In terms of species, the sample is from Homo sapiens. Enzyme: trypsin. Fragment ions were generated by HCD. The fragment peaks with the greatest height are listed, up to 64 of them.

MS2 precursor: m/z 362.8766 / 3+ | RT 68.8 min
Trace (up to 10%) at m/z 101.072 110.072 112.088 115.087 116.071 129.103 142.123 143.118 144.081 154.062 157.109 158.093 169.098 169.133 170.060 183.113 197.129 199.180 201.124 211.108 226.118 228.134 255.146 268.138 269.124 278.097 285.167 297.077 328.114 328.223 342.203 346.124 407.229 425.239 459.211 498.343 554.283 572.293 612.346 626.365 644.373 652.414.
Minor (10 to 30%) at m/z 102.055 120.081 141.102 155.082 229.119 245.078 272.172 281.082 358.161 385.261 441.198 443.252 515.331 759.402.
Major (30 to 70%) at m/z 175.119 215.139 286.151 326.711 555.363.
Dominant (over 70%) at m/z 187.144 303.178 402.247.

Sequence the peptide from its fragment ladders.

The neutral mass calculated from the precursor m/z 362.8766 and charge 3+ is 1085.608 Da.

Series: y; read from: C-terminus; start: water plus a proton (19.018):
y1 175.119: +156.101 = R
y2 303.178: +128.059 = Q
y3 402.247: +99.069 = V
y4 515.331: +113.084 = L/I
y5 644.373: +129.042 = E
y6 759.402: +115.029 = D
How far from the last y ion to MH+? 327.21 = a stretch that the mass alone does not identify

With a proton (1.007) as the starting point, the b ladder from the N-terminus reads:
b2 215.139: +214.132 = a gap, perhaps L/I + T
b3 328.223: +113.084 = L/I
b4 443.252: +115.029 = D
b5 572.293: +129.041 = E

These steps get as far as [gap 214.132]LDELVQR, leaving the gaps open. Each L may be isoleucine.

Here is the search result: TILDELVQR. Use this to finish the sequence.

Gap 214.132 -> TI (214.132)
The whole peptide comes to 1085.608 Da, against 1085.608 measured.

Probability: 99%
Ion assignments: 101.072: imm. Q, 102.055: imm. E, 112.088: imm. R-NH3, 157.109: y1-H2O+, 158.093: y1-NH3+, 175.119: y1+, 187.144: a2+, 197.129: b2-H2O+, 201.124: LD-CO internal, 215.139: b2+, 228.134: VQ internal, 229.119: LD internal, 245.078: DE internal, 285.167: y2-H2O+, 286.151: y2-NH3+, 303.178: y2+, 328.223: b3+, 342.203: ILD internal, 358.161: LDE internal, 402.247: y3+, 425.239: b4-H2O+, 443.252: b4+, 515.331: y4+, 554.283: b5-H2O+, 572.293: b5+, 626.365: y5-H2O+, 644.373: y5+, 759.402: y6+